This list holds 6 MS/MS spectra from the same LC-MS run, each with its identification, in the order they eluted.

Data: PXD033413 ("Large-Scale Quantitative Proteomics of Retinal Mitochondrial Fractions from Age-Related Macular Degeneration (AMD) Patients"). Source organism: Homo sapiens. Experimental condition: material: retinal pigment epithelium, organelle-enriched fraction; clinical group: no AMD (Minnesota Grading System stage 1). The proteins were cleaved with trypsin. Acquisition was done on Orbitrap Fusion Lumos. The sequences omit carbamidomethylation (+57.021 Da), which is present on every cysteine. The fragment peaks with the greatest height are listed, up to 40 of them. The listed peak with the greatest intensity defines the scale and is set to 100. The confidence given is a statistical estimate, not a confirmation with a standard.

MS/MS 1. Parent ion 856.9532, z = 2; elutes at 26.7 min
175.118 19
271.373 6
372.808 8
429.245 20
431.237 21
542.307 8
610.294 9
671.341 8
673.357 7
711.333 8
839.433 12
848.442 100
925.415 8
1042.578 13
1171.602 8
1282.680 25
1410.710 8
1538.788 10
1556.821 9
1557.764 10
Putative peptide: RKQEELQQLEQQR
ID confidence: 0.99
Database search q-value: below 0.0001
Fragment ions: y1 175.118, y3 431.237, b4 542.307, b5 671.341, y5 673.357, parent-NH3++ 848.442, y8 1042.578, y9 1171.602, b10 1282.680, b11 1410.710, b12 1538.788, y12 1556.821

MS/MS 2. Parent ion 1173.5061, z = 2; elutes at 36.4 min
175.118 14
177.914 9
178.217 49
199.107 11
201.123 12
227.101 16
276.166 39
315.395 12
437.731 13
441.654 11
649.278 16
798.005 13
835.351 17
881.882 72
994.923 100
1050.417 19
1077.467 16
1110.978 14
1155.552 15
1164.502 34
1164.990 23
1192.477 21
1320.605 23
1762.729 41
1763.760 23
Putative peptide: EVEPEPTEDKDLEADEEDTR
ID confidence: 0.90
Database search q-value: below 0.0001
Fragment ions: y1 175.118, int. PT 199.107, a2 201.123, int. EP 227.101, y2 276.166, y5 649.278, y7 835.351, y15++ 881.882, y17++ 994.923, y9 1077.467, parent-H2O++ 1164.502, parent-NH3++ 1164.990, y10 1192.477, y11 1320.605, y15 1762.729

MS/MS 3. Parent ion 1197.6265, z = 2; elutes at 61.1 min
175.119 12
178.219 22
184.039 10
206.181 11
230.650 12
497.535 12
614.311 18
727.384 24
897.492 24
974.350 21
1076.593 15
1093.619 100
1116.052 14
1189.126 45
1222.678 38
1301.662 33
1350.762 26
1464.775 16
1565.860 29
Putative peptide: IWNSSLQTNKEPVGILTSNHR
ID confidence: 0.90
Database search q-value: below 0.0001
Fragment ions: y1 175.119, y5 614.311, y6 727.384, y8 897.492, y10-NH3 1076.593, y10 1093.619, parent-NH3++ 1189.126, y11 1222.678, b11 1301.662, y12 1350.762, y13 1464.775, y14 1565.860

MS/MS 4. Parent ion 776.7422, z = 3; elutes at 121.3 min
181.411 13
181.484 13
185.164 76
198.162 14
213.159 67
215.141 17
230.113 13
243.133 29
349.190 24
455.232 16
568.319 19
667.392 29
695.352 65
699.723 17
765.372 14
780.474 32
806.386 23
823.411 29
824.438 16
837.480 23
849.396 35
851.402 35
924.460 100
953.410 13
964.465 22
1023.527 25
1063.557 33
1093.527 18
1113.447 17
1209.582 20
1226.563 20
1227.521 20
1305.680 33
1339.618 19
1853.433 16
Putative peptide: VIGFHILGPNAGEVTQGFAAAMK
ID confidence: 0.90
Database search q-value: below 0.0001
Fragment ions: a2 185.164, b2 213.159, int. TQ 230.113, y3 349.190, b6 667.392, y7 695.352, b7 780.474, y8-NH3 806.386, y8 823.411, y9 924.460, y10 1023.527, y12 1209.582, b13 1305.680

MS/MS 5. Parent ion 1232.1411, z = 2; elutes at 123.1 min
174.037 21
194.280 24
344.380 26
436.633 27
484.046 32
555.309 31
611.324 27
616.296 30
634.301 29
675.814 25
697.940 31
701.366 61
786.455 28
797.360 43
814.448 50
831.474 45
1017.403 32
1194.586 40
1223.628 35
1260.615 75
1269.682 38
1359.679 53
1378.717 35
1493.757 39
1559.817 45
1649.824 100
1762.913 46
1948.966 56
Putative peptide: KGTDLWLGVDALGLNIYEKDDK
ID confidence: 0.90
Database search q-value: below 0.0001
Fragment ions: y5-H2O 616.296, y5 634.301, b6 701.366, y6 797.360, b7 814.448, y10 1194.586, parent-NH3++ 1223.628, b12 1269.682, y12 1378.717, y13 1493.757, y15 1649.824, y16 1762.913, y17 1948.966

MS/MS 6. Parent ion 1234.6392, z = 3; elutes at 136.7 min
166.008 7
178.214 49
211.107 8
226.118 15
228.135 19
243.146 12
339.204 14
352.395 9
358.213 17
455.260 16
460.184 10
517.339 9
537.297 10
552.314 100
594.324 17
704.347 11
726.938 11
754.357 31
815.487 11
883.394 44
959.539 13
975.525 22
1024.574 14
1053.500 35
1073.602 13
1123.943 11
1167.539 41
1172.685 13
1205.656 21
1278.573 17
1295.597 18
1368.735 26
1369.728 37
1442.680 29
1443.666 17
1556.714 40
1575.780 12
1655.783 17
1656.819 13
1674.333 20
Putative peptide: LNKPFLFDTKPLIVQYEVNFQNGIECGGAYVK
ID confidence: 0.90
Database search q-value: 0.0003
Fragment ions: b2-NH3 211.107, b2 228.135, int. NK 243.146, b3-NH3 339.204, int. PFL 358.213, int. GIEC 460.184, y5 537.297, y6 594.324, y7 754.357, y8 883.394, b16++ 959.539, b8 975.525, y10 1053.500, b18++ 1073.602, y11 1167.539, y12-NH3 1278.573, y12 1295.597, y13 1442.680, y14 1556.714, y15 1655.783